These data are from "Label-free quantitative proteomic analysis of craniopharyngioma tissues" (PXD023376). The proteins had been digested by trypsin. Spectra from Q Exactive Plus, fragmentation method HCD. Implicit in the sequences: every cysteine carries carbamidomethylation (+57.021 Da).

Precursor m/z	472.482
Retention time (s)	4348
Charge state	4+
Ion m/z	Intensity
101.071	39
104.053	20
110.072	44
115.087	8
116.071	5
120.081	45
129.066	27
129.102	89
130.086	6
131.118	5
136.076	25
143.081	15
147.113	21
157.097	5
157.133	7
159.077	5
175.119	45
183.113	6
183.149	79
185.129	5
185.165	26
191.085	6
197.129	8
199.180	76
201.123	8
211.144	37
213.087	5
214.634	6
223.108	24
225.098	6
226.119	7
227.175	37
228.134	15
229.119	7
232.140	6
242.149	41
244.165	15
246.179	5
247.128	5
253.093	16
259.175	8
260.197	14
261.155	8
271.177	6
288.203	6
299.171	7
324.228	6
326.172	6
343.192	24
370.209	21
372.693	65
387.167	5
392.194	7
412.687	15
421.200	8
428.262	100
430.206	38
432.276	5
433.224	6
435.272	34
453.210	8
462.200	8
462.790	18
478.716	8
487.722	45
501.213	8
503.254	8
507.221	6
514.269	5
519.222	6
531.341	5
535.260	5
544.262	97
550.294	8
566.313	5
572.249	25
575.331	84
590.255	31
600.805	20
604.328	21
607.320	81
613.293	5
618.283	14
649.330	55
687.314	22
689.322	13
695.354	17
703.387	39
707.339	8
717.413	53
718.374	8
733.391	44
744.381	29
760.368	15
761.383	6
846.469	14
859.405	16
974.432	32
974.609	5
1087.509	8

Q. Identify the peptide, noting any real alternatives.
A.
- AGSMKDPLLDDHGDFIR (confidence 99%)

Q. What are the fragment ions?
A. 175.119 y1 +R | 288.203 y2 +I | 435.272 y3 +F | 550.294 y4 +D | 607.320 y5 +G | 744.381 y6 +H | 372.693 y6^2+ | 859.405 y7 +D | 430.206 y7^2+ | 974.432 y8 +D | 487.722 y8^2+ | 1087.509 y9 +L | 544.262 y9^2+ | 600.805 y10^2+ +L | 649.330 y11^2+ +P | 433.224 y11^3+ | 129.066 b2 +AG | 590.255 b6 | 687.314 b7 +P | 271.177 y2-NH3 | 421.200 y7-H2O^2+ | 478.716 y8-H2O^2+ | 535.260 y9-H2O^2+ | 572.249 b6-H2O | 101.071 a2 | 183.149 PL-CO internal | 199.180 LL-CO internal | 201.123 LD-CO internal | 211.144 PL internal | 213.087 DP internal | 225.098 DH-CO internal | 227.175 LL internal | 229.119 LD internal | 253.093 DH internal | 324.228 PLL internal | 326.172 DPL internal | 462.200 SMKD internal | 104.053 immonium M | 110.072 immonium H | 120.081 immonium F

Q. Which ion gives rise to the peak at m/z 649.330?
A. The ion at m/z 649.330 is y11^2+, corresponding to the last 11 residues (PLLDDHGDFIR), charge 2+.

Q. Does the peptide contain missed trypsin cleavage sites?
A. 1 skipped, after K5.

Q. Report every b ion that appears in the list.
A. b2, b6 and b7.

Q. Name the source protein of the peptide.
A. Unconventional myosin-VI (MYO6, Q9UM54), residues 303 to 319.